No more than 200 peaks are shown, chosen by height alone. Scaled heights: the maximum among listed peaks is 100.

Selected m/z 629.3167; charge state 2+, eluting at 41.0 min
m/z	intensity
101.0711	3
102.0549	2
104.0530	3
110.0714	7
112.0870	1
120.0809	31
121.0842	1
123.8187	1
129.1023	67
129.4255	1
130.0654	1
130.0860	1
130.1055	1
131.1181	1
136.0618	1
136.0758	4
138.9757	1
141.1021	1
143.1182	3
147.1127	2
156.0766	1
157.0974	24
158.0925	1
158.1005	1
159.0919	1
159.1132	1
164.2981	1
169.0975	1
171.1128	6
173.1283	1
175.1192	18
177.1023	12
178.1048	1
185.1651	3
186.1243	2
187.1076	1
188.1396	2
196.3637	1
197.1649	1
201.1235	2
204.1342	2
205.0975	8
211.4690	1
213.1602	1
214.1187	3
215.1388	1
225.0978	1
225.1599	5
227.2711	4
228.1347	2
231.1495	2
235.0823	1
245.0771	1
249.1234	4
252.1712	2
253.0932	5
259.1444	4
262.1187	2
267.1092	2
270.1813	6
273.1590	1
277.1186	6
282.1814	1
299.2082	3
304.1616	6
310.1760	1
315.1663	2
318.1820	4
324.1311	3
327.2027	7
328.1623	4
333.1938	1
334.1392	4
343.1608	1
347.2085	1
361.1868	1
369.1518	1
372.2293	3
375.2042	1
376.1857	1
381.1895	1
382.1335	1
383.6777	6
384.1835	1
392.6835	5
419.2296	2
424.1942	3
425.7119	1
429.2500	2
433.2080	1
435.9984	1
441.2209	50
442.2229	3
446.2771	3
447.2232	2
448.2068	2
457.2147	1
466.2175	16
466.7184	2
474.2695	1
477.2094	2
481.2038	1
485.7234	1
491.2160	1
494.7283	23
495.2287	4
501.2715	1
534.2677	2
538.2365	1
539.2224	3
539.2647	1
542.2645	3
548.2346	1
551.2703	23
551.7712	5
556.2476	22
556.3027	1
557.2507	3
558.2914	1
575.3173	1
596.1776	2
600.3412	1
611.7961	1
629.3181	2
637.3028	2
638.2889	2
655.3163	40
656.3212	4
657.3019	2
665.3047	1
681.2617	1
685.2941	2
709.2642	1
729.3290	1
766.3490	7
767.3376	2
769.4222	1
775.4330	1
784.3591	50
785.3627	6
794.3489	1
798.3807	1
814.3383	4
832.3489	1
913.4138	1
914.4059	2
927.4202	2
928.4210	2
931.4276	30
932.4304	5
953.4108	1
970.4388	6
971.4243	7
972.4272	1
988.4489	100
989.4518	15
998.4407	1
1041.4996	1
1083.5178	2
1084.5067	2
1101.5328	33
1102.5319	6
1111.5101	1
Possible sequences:
#1 GVLGFEVDHER | 99%
Modifications: none | Chemical formula: C55H84N16O18 | Mass error: +3.1 ppm | Bond coverage: 9 of 10 | Cleavage: one end was not made by the enzyme
Fragment ions:
y1 175.1192
y2 304.1616
y3 441.2209
y4 556.2476
y5 655.3163
y5(2+) 328.1623
y6 784.3591
y6(2+) 392.6835
y7 931.4276
y7(2+) 466.2175
y8 988.4489
y8(2+) 494.7283
y9 1101.5328
y9(2+) 551.2703
b2 157.0974
b3 270.1813
b4 327.2027
b5 474.2695
b10 1083.5178
b10(2+) 542.2645
y1-NH3 158.0925
y3-NH3 424.1942
y4-H2O 538.2365
y4-NH3 539.2224
y5-H2O 637.3028
y5-NH3 638.2889
y6-H2O 766.3490
y6-NH3 767.3376
y6-H2O(2+) 383.6777
y7-H2O 913.4138
y7-NH3 914.4059
y7-H2O(2+) 457.2147
y8-H2O 970.4388
y8-NH3 971.4243
y8-H2O(2+) 485.7234
y9-NH3 1084.5067
b3-H2O 252.1712
a2 129.1023
a4 299.2082
a5 446.2771
prec(2+) 629.3181
int(LG-CO) 143.1182
int(LG) 171.1128
int(GF-CO) 177.1023
int(VL-CO) 185.1651
int(GF) 205.0975
int(VL) 213.1602
int(DH-CO) 225.0978
int(FE-CO) 249.1234
int(DH) 253.0932
int(HE) 267.1092
int(FE) 277.1186
int(LGF) 318.1820
int(GFE) 334.1392
int(FEV) 376.1857
int(DHE) 382.1335
int(GFEV) 433.2080
int(LGFE) 447.2232
int(EVDH) 481.2038
int(FEVD) 491.2160
immonium E 102.0549
immonium H 110.0714
immonium R-NH3 112.0870
immonium F 120.0809
immonium F+i 121.0842
b2+i 158.1005
int(GF-CO)+i 178.1048
y3+i 442.2229
y7(2+)+i 466.7184
y8(2+)+i 495.2287
y9(2+)+i 551.7712
y4+i 557.2507
y5+i 656.3212
y6+i 785.3627
y7+i 932.4304
y8-NH3+i 972.4272
y8+i 989.4518
y9+i 1102.5319

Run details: Digestion enzyme: trypsin. Fragmentation by HCD.